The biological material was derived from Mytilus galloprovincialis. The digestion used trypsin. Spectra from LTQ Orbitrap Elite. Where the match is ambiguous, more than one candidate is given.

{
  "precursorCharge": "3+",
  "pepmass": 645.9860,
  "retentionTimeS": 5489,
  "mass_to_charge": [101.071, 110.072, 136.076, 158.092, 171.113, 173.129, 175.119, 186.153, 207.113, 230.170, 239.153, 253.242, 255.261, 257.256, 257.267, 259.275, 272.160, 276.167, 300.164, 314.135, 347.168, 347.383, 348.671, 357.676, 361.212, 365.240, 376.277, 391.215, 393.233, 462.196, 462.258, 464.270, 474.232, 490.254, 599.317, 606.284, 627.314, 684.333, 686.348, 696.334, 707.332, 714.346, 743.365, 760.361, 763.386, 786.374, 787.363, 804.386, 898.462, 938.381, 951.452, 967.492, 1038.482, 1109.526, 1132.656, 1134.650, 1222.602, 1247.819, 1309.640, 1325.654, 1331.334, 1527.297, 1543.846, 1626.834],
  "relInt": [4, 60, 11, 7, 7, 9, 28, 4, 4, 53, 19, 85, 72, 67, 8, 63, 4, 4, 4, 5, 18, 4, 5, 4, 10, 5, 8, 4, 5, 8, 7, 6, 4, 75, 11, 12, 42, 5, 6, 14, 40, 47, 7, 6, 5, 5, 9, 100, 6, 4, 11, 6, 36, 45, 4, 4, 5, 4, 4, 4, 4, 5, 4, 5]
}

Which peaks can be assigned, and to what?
{"175.119": "y1+", "276.167": "y2+", "606.284": "y5+", "707.332": "y6+", "804.386": "y7+", "951.452": "y8+", "1038.482": "y9+", "1109.526": "y10+", "1222.602": "y11+", "1309.640": "y12+", "361.212": "b1+", "490.254": "b2+", "627.314": "b3+", "714.346": "b4+", "357.676": "b4++", "898.462": "b6+", "158.092": "y1-NH3+", "474.232": "y4-NH3+", "786.374": "y7-H2O+", "787.363": "y7-NH3+", "696.334": "b4-H2O+", "348.671": "b4-H2O++", "967.492": "b7-H2O+", "462.258": "a2+", "599.317": "a3+", "686.348": "a4+", "272.160": "internal-SIA", "314.135": "internal-PTD", "110.072": "immonium H", "230.170": "cleaved tag"}

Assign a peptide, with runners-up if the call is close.
(+229.16)-MEHSIASFPTDNTTR (prob. 0.99)

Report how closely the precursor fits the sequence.
Using the theoretical m/z of 645.9859, one obtains an error of +0.1 ppm.

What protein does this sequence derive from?
Tripartite motif-containing protein 2/3 (MGAL_10B011758, A0A8B6E6E7), residues 181 to 195.

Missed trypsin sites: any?
No, none.